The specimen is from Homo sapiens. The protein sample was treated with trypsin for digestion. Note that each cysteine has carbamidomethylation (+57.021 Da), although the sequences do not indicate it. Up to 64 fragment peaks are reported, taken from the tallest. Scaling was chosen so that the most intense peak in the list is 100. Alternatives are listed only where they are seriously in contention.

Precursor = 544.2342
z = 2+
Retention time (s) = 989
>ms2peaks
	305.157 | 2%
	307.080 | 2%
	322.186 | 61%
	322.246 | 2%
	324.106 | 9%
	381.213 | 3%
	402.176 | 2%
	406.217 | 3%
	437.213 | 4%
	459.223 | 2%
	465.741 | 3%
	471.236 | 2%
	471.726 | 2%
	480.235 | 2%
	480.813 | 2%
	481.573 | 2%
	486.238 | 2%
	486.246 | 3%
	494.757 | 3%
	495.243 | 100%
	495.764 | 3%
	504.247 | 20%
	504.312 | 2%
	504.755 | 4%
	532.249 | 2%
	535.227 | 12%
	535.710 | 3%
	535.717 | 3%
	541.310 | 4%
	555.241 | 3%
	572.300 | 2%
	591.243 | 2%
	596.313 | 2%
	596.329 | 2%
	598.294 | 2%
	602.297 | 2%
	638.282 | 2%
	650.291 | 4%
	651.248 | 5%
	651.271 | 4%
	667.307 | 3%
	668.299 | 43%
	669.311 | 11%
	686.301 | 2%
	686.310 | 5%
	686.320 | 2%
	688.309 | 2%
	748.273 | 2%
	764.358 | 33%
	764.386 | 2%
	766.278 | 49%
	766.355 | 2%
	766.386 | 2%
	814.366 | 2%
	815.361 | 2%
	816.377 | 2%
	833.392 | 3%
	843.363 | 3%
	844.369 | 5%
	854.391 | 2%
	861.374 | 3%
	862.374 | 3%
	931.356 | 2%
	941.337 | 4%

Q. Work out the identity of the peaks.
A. y2-NH3 305.157 | b2-NH3 307.080 | y2 322.186 | b2 324.106 | y3 437.213 | parent-H3PO4²⁺ 495.243 | parent-H2O²⁺ 535.227 | parent-NH3²⁺ 535.717 | b5 651.248 | y5 667.307 | b6-H3PO4 668.299 | b6-H2O 748.273 | y6 764.358 | b6 766.278 | b7-H3PO4 815.361 | y7 931.356

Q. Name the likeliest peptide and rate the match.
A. RS[Phospho]PTEDFR
ID confidence: confident, 99%

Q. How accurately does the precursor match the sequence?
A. m/z (calc) = 544.2320; error = +4.0 ppm.